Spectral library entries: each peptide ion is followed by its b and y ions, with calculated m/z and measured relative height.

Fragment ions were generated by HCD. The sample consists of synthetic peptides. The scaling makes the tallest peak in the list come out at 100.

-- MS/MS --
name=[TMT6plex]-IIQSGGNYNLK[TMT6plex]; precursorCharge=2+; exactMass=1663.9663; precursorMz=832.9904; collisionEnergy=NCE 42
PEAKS
[343.254,100] <b1>
[376.276,46] <y1>
[456.338,39] <b2>
[489.360,20] <y2>
[584.397,24] <b3>
[603.403,14] <y3>
[671.429,8] <b4>
[728.450,5] <b5>
[766.466,7] <y4>
[785.472,6] <b6>
[880.509,2] <y5>
[899.515,11] <b7>
[937.530,3] <y6>
[994.552,5] <y7>
[1062.578,3] <b8>
[1081.584,6] <y8>
[1176.621,5] <b9>
[1209.642,3] <y9>
[1322.727,3] <y10>

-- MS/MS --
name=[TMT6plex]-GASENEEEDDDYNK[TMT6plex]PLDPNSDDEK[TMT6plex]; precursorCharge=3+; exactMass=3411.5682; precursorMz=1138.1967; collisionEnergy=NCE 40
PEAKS
[287.192,15] <b1>
[358.229,14] <b2>
[376.276,26] <y1>
[445.261,11] <b3>
[505.318,46] <y2>
[574.303,15] <b4>
[620.345,27] <y3>
[688.346,15] <b5>
[735.372,7] <y4>
[817.389,15] <b6>
[822.404,12] <y5>
[858.464,3] <y11^2>
[936.447,6] <y6>
[946.432,13] <b7>
[997.018,2] <y13^2>
[1027.963,9] <b14^2>
[1033.500,100] <y7>
[1076.490,5] <b15^2>
[1148.527,7] <y8>
[1190.545,28] <b17^2>
[1305.528,13] <b10>
[1358.664,13] <y10>
[1420.555,15] <b11>
[1583.618,2] <b12>
[1697.661,5] <b13>

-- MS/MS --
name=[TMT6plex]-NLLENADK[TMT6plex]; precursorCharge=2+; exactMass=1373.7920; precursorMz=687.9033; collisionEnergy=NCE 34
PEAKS
[344.213,59] <b1>
[376.276,100] <y1>
[457.297,41] <b2>
[491.303,10] <y2>
[562.340,7] <y3>
[570.381,19] <b3>
[676.383,13] <y4>
[699.424,13] <b4>
[805.425,10] <y5>
[813.467,5] <b5>
[884.504,3] <b6>
[918.509,8] <y6>
[999.531,7] <b7>
[1031.593,2] <y7>

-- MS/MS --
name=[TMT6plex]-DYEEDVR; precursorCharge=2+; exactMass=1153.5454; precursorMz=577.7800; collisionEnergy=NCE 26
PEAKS
[175.119,4] <y1>
[274.187,100] <y2>
[345.197,3] <b1>
[389.214,2] <y3>
[518.257,2] <y4>
[637.303,3] <b3>
[766.346,2] <b4>
[810.363,2] <y6>
[881.373,68] <b5>
[980.441,2] <b6>

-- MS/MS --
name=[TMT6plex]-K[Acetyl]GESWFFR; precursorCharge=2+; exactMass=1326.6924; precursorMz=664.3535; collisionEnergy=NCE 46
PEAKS
[175.119,100] <y1>
[322.187,17] <y2>
[337.190,2] <b4^2>
[400.276,44] <b1>
[457.297,21] <b2>
[469.256,9] <y3>
[586.340,55] <b3>
[673.372,61] <b4>
[742.367,15] <y5>
[859.451,9] <b5>
[871.410,1] <y6>
[928.431,9] <y7>
[1006.520,1] <b6>